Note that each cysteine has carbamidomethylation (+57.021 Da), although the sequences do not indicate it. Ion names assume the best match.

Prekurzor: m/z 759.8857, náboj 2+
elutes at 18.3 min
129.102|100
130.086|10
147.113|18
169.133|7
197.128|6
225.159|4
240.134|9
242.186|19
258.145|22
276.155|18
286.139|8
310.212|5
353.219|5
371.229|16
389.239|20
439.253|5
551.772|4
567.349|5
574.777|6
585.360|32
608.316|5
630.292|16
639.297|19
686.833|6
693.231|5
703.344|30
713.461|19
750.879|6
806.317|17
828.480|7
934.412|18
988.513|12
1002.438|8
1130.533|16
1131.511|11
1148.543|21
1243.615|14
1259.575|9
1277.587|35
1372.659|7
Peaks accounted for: 147.113 is y1 +K, 276.155 is y2 +E, 389.239 is y3 +L, 585.360 is y5 +PV, 713.461 is y6 +K, 828.480 is y7 +D, 988.513 is y8 +C, 1148.543 is y9 +C, 574.777 is y9^2, 1277.587 is y10 +E, 639.297 is y10^2, 703.344 is y11^2 +K, 242.186 is b2 +LK, 371.229 is b3 +E, 806.317 is b6 +CCD, 934.412 is b7 +K, 1130.533 is b9 +PV, 1243.615 is b10 +L, 1372.659 is b11 +E, 686.833 is b11^2, 129.102 is y1-18, 130.086 is y1-17, 258.145 is y2-18, 567.349 is y5-18, 1131.511 is y9-17, 1259.575 is y10-18, 630.292 is y10-18^2, 225.159 is b2-17, 353.219 is b3-18, 750.879 is parent-18^2, 169.133 is PV-28 internal, 197.128 is PV internal, 310.212 is PVL internal, 439.253 is PVLE internal
Top hit: LKECCDKPVLEK 99%
Modifications: only the fixed ones; Chemical formula: C64H111N17O21S2; Calculated monoisotopic mass: 1517.7582 Da; Explained intensity: 93%; Cleavages seen: 10 of 11; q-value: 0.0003; Measured neutral mass: 1517.757 Da; Order not shown by the fragments: P8-V9

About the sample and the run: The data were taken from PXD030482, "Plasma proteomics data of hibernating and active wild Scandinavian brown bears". The sample was sourced from Ursus arctos arctos. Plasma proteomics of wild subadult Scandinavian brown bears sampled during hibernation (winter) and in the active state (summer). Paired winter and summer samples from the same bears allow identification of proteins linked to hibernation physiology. Digestion was done with trypsin. Instrument: Q Exactive HF, HCD.